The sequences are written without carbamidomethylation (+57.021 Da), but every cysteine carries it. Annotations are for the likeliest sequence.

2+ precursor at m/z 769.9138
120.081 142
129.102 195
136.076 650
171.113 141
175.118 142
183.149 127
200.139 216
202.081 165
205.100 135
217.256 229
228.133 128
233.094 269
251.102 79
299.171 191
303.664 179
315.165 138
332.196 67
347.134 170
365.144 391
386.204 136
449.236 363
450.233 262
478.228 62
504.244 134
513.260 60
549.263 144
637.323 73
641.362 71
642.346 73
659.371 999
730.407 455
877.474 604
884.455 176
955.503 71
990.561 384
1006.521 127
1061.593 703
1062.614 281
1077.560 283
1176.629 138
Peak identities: immonium F (120.08); y1-H2O (129.10); immonium Y (136.08); internal NI-CO (200.14); internal SN (202.08); internal NI (228.13); b2-H2O (233.09); b2 (251.10); internal NIA (299.17); internal SNI (315.17); internal AIF (332.20); b3-H2O (347.13); b3 (365.14); internal SNIA (386.20); y4 (449.24); a4 (450.23); b4 (478.23); b5 (549.26); y6-H2O (641.36); y6-NH3 (642.35); y6 (659.37); y7 (730.41); y8 (877.47); y9 (990.56); y10 (1061.59)
Top hit: YSNIAIFAPISNTK [99%]
Modified residues: none | Monoisotopic mass: 1537.8140 Da | Share of listed intensity explained: 75% | Cleavages seen: 8 of 13 | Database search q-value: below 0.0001 | Protein match: Type II toxin-antitoxin system PemK/MazF family toxin (IGS65_008495, A0AAX1K277)

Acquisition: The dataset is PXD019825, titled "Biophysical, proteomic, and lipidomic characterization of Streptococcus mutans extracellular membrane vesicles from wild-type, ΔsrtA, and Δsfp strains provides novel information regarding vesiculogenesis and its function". The sample comes from Streptococcus mutans serotype C. Recorded for this sample: material: cytoplasmic membrane; medium: Terleckyj defined medium; genotype: wild type. Cleaved with trypsin. Acquisition was done on Q Exactive HF.